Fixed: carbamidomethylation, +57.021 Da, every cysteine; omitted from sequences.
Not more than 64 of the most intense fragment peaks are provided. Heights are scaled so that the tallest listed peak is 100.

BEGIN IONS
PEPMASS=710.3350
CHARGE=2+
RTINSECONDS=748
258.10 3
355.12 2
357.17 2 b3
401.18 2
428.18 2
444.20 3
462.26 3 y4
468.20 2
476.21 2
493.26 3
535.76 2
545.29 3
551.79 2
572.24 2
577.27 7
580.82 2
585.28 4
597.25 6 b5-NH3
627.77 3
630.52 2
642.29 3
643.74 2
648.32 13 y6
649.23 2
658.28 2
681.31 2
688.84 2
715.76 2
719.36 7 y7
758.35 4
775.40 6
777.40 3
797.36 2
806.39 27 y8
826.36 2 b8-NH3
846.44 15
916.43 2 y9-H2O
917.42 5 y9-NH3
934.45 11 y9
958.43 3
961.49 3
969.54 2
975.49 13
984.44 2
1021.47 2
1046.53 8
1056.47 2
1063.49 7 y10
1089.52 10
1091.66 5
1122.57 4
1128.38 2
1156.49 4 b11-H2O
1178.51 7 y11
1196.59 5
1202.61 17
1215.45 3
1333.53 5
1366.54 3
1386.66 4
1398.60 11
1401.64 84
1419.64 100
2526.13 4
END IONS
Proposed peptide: QLDEQSAADESVK [high]
Modifications: none | Elemental formula: C57H94N16O26 | Error: +2.1 ppm | Matched intensity: 20% | Cleavages seen: 7 of 12 | Measured neutral mass: 1418.655 Da | Residues the ladder does not order: Q1-L2, A8-D9, E10-K13

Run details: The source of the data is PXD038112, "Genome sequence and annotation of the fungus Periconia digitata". Sample organism: Periconia digitata. Conditions of this sample: strain: Y3 (CNCM I-4278); material: mycelium. Digestion enzyme: trypsin. Instrument used: timsTOF Pro.